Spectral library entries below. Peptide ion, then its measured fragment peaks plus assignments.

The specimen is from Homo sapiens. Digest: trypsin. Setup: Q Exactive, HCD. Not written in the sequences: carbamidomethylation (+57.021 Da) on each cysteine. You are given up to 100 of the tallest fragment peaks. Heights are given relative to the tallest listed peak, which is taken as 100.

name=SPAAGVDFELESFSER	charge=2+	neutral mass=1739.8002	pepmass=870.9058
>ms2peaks
(120.080,19%) <F immonium>
(129.101,9%)
(130.064,10%)
(133.042,44%)
(136.075,37%)
(138.054,15%)
(141.101,12%)
(155.080,9%)
(157.096,28%) <a2>
(159.091,34%)
(167.091,13%)
(169.096,16%)
(175.118,31%) <y1>
(178.060,12%)
(183.111,11%)
(185.091,45%) <b2>
(185.127,18%)
(187.106,11%)
(195.087,34%)
(201.122,62%)
(204.086,11%)
(204.133,12%)
(218.058,19%)
(228.133,10%) <a3>
(229.117,22%)
(235.084,9%)
(238.116,20%) <b3-H2O>
(240.132,18%) <internal PAA>
(246.156,29%)
(249.159,13%)
(252.108,21%)
(256.127,74%) <b3>
(258.107,21%)
(260.106,23%)
(277.153,12%)
(295.139,14%)
(299.169,9%) <a4>
(315.111,17%)
(327.164,18%) <b4>
(341.191,17%)
(361.193,19%)
(366.176,12%) <b5-H2O>
(378.089,11%)
(384.185,20%) <b5>
(386.146,15%)
(389.146,35%)
(398.178,11%)
(405.176,9%)
(442.227,12%)
(444.228,22%)
(455.254,17%)
(483.254,12%) <b6>
(493.762,10%)
(515.190,38%)
(625.287,28%) <y5>
(626.776,18%)
(627.272,23%)
(635.283,13%)
(637.303,14%)
(644.344,31%)
(721.344,17%)
(736.344,17%)
(738.367,54%)
(750.384,20%)
(754.342,32%)
(790.873,25%)
(795.378,14%)
(808.903,15%)
(867.417,34%) <y7>
(887.449,28%)
(908.449,9%)
(912.367,18%)
(938.458,11%)
(986.512,17%)
(996.459,21%) <y8>
(997.476,22%)
(1007.433,10%)
(1057.529,16%)
(1058.547,10%)
(1108.578,10%)
(1143.525,42%) <y9>
(1155.502,15%)
(1235.522,12%)
(1236.547,10%)
(1250.524,15%)
(1252.541,54%)
(1258.553,100%) <y10>
(1268.531,18%)
(1287.689,10%)
(1293.640,12%)
(1294.661,10%)
(1324.713,9%)
(1357.630,31%) <y11>
(1365.652,14%)
(1366.636,14%)
(1414.639,88%) <y12>
(1421.716,26%)
(1485.681,51%) <y13>
(1556.707,26%) <y14>
(1557.707,27%) <y14 M+1>
$$$$
Match probability: 99%